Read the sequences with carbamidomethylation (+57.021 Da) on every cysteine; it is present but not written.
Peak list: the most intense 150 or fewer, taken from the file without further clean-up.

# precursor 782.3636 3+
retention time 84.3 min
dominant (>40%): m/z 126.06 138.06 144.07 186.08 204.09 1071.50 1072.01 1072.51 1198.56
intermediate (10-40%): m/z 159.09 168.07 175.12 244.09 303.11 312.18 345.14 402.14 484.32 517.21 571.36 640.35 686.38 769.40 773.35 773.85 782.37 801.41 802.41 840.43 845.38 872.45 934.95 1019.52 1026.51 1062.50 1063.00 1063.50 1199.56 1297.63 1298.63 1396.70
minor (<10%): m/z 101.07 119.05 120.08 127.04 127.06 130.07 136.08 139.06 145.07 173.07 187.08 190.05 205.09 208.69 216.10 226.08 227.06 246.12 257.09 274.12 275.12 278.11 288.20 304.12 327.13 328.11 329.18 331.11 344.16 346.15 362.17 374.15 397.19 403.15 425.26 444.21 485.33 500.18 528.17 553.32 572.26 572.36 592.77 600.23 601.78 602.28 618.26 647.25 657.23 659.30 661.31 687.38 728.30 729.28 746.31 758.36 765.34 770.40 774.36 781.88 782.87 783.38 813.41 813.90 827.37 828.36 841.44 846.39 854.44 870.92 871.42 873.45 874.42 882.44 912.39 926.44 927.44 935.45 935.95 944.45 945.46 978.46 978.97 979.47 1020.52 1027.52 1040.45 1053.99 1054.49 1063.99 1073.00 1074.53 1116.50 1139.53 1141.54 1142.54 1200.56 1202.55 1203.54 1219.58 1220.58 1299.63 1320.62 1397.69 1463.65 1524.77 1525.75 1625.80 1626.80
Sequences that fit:
#1 WSGADTQVVGDWAESQLHR and O-linked sugar of composition HexNAc1 (+203.079 Da), position not fixed by the fragments (prob. 90%)
Fragment assignments:
ion	m/z
y1	175.12
y2	312.18
y3	425.26
y4	553.32
y5	640.35
y6	769.40
y7	840.43
y8	1026.51
y9	1141.54
y10	1198.56
y11	1297.63
y12	1396.70
y13	1524.77
y14	1625.80
y14++	813.41
y15++	870.92
y17++	934.95
y18++	978.46
b2	274.12
b5	517.21
b6	618.26
b7	746.31
b8	845.38
b9	944.45
b11	1116.50
b7-H2O	728.30
b7-NH3	729.28
b8-H2O	827.37
b8-NH3	828.36
b9-H2O	926.44
a2	246.12
HexNAc fragment oxonium	138.06
HexNAc fragment oxonium	144.07
HexNAc-2H2O oxonium	168.07
HexNAc-H2O oxonium	186.08
HexNAc oxonium	204.09
Y0++	1071.50
precursor+++	782.37
internal SQ	216.10
internal GAD	244.09
internal DTQ-H2O	327.13
internal TQV	329.18
internal DTQ	345.14
internal DTQV	444.21
imm(Q)	101.07
imm(W)	159.09
HexNAc fragment oxonium iso1	139.06
HexNAc fragment oxonium iso1	145.07
HexNAc-H2O oxonium iso1	187.08
HexNAc oxonium iso1	205.09
y6 iso1	770.40
y14++ iso1	813.90
y7 iso1	841.44
b8 iso1	846.39
y15++ iso1	871.42
b9-H2O iso1	927.44
y17++ iso1	935.45
y17++ iso2	935.95
b9 iso1	945.46
y18++ iso1	978.97
y18++ iso2	979.47
y8 iso1	1027.52
Y0++ iso1	1072.01
Y0++ iso2	1072.51
Y0++ iso3	1073.00
y9 iso1	1142.54
y10 iso1	1199.56
y10 iso2	1200.56
y11 iso1	1298.63
y11 iso2	1299.63
y12 iso1	1397.69
y14 iso1	1626.80

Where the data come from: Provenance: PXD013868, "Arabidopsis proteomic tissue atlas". The sample is from Arabidopsis thaliana. Sample conditions: strain: Columbia-0; genotype: wild type. Digestion of the proteins employed trypsin. These are HCD spectra acquired on Q Exactive HF.